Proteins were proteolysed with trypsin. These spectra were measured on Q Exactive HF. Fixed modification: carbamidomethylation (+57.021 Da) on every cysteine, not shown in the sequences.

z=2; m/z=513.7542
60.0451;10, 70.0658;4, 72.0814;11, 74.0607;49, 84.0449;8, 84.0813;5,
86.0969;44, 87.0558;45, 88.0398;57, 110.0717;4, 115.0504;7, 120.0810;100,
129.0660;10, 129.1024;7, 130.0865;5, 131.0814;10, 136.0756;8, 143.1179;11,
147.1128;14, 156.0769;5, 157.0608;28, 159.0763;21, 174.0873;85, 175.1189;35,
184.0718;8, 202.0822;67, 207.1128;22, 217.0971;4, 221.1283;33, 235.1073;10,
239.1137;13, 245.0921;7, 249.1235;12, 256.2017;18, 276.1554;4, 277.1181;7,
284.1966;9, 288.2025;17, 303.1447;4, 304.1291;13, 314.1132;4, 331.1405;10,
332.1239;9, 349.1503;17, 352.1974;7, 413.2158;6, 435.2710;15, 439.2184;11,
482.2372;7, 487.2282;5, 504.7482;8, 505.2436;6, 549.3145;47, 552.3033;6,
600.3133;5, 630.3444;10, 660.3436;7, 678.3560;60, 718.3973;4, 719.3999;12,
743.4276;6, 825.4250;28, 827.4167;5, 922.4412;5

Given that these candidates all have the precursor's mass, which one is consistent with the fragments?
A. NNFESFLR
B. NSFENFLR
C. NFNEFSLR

Candidate B: NSFENFLR.

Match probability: 0.99
Annotated peaks: 60.0451 is immonium S | 84.0449 is immonium E-H2O | 86.0969 is immonium L/I | 87.0558 is a1 | 120.0810 is immonium F | 174.0873 is a2 | 175.1189 is y1 | 184.0718 is b2-H2O | 202.0822 is b2 | 207.1128 is int. SF-CO | 217.0971 is int. SF-H2O | 235.1073 is int. SF | 277.1181 is int. FE | 288.2025 is y2 | 331.1405 is b3-H2O | 332.1239 is b3-NH3 | 349.1503 is b3 | 413.2158 is y6++ | 435.2710 is y3 | 504.7482 is precursor-H2O++ | 505.2436 is precursor-NH3++ | 549.3145 is y4 | 660.3436 is y5-H2O | 678.3560 is y5 | 825.4250 is y6
Looks chimeric with: TFTHLLSSTLYEK [z=3] - 147.1128 is y1 | 249.1235 is b2 | 276.1554 is y2 | 439.2184 is y3 | 487.2282 is b4 | 552.3033 is y4 | 600.3133 is b5 | 827.4167 is y7